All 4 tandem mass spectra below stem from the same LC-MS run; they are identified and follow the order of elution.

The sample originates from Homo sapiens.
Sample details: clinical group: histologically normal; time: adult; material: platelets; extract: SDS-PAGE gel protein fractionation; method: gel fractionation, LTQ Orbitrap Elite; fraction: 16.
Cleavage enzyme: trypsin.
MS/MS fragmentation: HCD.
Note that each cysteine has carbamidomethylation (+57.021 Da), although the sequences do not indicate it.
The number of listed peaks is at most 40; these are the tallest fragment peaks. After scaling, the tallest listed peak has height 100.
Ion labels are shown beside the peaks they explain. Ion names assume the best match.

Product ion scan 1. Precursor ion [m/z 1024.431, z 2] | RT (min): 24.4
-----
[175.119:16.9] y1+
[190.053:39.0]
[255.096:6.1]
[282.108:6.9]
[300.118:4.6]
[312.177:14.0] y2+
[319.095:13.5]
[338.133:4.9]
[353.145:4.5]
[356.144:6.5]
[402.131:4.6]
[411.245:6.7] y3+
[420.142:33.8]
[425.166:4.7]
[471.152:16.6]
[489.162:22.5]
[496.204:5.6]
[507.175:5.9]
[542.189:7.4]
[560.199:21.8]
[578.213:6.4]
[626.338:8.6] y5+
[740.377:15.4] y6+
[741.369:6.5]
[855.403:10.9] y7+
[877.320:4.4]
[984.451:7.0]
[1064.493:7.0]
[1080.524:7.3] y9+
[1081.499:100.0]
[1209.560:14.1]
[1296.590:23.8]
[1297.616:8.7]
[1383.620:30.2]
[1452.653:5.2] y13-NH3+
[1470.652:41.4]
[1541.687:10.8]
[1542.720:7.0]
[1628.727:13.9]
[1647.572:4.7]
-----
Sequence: (carb)-M(ox)ETSASSSQPQDNSQVHR
Assignment confidence: 90%
Chemical formula: C78H126N28O35S
Backbone bonds with an ion: 7 of 17
From protein: Transmembrane protein 40 (TMEM40, Q8WWA1)
Neutral mass: 2046.847 Da

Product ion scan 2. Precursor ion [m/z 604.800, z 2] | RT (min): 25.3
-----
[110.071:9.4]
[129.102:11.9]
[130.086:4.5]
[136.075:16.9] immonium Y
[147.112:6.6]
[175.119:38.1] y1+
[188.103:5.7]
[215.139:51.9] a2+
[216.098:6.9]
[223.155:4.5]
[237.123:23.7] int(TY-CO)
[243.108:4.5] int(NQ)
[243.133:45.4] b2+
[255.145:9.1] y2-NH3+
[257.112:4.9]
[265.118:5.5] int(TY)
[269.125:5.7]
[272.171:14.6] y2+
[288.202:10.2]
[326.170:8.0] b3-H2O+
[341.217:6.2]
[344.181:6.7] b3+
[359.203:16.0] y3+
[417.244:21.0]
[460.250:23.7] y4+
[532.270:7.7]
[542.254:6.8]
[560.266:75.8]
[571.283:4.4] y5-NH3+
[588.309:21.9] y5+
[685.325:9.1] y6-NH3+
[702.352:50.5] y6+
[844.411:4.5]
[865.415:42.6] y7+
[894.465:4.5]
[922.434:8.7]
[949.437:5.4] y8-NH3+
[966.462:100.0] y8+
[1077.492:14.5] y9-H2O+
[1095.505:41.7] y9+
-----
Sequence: IETYNQTSPR
Assignment confidence: 99%
Chemical formula: C51H81N15O19
Backbone bonds with an ion: 9 of 9
From protein: CD40 ligand (CD40LG, P29965)
Neutral mass: 1207.585 Da

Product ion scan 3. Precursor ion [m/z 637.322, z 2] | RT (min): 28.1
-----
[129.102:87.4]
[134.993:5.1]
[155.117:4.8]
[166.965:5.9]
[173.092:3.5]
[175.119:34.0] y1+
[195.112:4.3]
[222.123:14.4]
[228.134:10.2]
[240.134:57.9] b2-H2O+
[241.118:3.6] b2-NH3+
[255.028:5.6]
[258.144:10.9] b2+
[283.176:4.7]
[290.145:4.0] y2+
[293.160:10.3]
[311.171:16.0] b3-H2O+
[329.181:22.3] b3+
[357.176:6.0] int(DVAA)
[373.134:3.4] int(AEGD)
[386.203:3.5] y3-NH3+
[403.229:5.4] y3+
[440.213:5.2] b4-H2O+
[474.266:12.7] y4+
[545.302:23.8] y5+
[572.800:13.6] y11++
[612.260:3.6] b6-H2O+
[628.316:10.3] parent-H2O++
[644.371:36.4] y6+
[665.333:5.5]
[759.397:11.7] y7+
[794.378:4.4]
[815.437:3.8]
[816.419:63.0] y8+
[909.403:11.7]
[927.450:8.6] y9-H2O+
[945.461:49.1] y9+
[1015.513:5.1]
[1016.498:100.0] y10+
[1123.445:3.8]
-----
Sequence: EKAEGDVAALN(deam)R
Assignment confidence: 99%
Chemical formula: C52H88N16O21
Backbone bonds with an ion: 11 of 11
From protein: Tropomyosin alpha-4 chain (TPM4, P67936)
Neutral mass: 1272.629 Da

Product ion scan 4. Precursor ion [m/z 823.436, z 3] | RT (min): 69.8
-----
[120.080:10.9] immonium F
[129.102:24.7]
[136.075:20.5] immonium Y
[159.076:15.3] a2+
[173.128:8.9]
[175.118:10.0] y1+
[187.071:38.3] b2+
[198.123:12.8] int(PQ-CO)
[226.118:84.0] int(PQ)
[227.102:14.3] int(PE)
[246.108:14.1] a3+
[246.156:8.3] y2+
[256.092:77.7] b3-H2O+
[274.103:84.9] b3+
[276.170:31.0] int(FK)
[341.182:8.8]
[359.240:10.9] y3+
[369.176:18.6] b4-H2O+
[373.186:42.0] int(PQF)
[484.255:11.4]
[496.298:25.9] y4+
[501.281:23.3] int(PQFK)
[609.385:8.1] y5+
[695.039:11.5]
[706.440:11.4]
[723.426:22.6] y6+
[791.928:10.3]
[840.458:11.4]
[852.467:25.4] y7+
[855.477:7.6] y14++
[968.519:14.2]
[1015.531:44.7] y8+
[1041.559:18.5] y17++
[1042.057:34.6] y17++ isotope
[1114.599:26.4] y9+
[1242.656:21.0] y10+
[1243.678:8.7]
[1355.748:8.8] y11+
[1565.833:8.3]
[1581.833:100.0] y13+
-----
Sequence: DASIPQFKPEIQVYENIHLAR
Assignment confidence: 99%
Chemical formula: C112H174N30O33
Backbone bonds with an ion: 16 of 20
From protein: Lymphocyte antigen 6 complex locus protein G6f (LY6G6F, Q5SQ64)
Neutral mass: 2467.286 Da